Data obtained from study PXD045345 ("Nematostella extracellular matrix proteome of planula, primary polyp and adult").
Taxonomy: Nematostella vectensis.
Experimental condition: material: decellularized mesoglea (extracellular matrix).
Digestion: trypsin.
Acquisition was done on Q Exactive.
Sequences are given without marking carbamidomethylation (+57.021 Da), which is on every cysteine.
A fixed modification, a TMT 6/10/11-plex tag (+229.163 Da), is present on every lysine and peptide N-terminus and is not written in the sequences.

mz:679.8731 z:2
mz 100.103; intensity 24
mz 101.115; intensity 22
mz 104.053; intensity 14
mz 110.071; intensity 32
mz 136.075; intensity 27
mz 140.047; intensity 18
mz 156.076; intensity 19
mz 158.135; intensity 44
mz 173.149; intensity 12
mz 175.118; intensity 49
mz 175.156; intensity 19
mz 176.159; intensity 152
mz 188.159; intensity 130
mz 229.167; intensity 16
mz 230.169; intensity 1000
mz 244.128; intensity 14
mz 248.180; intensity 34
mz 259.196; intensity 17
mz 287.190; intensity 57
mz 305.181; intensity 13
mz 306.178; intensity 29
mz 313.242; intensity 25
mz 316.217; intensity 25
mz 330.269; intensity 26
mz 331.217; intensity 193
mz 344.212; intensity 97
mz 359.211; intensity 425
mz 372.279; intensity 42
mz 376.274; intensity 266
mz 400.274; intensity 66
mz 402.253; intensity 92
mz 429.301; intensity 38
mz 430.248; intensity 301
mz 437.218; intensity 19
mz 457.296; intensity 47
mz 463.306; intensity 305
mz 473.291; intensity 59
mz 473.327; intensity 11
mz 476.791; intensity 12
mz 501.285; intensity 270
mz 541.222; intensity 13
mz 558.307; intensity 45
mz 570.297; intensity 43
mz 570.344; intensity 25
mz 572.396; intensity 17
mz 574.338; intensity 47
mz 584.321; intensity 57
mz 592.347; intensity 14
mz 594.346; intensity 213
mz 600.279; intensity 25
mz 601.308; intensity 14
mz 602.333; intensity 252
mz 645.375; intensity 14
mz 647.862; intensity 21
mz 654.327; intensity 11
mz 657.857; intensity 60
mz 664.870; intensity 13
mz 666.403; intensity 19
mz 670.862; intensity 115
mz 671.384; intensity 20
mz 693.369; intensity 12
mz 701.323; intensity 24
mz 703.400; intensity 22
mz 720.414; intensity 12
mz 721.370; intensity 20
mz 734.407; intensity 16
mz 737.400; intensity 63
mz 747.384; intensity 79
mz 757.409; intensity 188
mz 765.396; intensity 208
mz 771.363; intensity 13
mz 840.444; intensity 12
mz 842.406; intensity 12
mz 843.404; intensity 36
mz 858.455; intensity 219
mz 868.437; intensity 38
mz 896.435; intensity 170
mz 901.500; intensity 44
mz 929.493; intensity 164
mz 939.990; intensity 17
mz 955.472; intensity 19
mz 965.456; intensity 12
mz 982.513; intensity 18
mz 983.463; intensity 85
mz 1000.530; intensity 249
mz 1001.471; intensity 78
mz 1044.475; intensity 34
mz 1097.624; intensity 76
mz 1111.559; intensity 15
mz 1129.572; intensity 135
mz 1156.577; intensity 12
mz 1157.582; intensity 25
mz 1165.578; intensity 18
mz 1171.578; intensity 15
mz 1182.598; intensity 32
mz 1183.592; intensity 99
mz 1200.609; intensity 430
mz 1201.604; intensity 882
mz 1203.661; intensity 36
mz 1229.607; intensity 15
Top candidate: EAATYMSK
Conf.: 99%
Alternative assignments: none found
Modifications: only the fixed ones | Elemental formula: C54[13C]8H101N11[15N]2O18S | Precursor mass error: -0.1 ppm | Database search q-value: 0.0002 | Protein match: 1-phosphatidylinositol 4-kinase (NEMVEDRAFT_v1g165173, A7S165) | Location: 1650-1657 | Taxon: Nematostella vectensis
Fragment ions:
- 104.053: M immonium
- 136.075: Y immonium
- 230.169: cleaved tag
- 244.128: int. AAT
- 331.217: a1
- 359.211: b1
- 376.274: y1
- 402.253: a2
- 430.248: b2
- 463.306: y2
- 473.291: a3
- 501.285: b3
- 574.338: a4
- 584.321: b4-H2O
- 594.346: y3
- 602.333: b4
- 670.862: precursor-H2O(2+)
- 737.400: a5
- 747.384: b5-H2O
- 757.409: y4
- 765.396: b5
- 840.444: y5-H2O
- 858.455: y5
- 868.437: a6
- 896.435: b6
- 929.493: y6
- 955.472: a7
- 965.456: b7-H2O
- 982.513: y7-H2O
- 983.463: b7
- 1000.530: y7